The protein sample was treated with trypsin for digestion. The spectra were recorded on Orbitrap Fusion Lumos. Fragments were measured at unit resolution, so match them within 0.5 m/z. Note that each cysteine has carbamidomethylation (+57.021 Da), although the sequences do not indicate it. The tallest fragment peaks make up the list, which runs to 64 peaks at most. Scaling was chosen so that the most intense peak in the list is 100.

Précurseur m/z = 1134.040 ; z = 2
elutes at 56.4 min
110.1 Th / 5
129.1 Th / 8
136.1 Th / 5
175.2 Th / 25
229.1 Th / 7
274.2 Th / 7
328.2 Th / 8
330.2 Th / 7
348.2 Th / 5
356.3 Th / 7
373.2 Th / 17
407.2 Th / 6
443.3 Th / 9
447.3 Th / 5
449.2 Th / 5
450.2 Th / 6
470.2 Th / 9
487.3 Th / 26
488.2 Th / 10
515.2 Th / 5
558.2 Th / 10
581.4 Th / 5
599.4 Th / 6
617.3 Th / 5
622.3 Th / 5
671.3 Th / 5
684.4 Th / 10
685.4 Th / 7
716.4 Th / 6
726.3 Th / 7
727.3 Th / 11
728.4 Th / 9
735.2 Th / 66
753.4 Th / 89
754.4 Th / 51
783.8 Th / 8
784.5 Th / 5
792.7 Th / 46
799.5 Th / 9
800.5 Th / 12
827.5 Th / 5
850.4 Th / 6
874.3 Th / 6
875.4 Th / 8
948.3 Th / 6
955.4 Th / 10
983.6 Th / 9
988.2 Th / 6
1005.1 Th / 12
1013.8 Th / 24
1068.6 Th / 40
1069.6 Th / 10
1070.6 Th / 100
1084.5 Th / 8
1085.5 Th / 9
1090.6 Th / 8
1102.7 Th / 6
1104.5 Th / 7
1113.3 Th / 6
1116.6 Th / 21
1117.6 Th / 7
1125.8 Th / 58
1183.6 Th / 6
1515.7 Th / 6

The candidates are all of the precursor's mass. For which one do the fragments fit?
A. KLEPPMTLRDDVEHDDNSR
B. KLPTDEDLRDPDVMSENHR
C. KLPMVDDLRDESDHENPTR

Answer: C
Totals of matched b and y ions: 3 for A, 10 for B and 16 for C.

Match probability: 99%
Fragment matches:
- 753.4: y6
- 735.2: y12^2
- 754.4: y6 isotope
- 792.7: y13^2
- 1068.6: b9
- 487.3: y4
- 175.2: y1
- 1013.8: y17^2
- 373.2: y3
- 488.2: y4 isotope
- 684.4: b6
- 955.4: y8
- 1069.6: b9 isotope
- 470.2: b4 or y4-NH3
- 799.5: b7
- 1084.5: y9
- 356.3: y3-NH3
- 1183.6: b10
- 599.4: y5-NH3
- 850.4: y7-H2O
- 110.1: Imm-H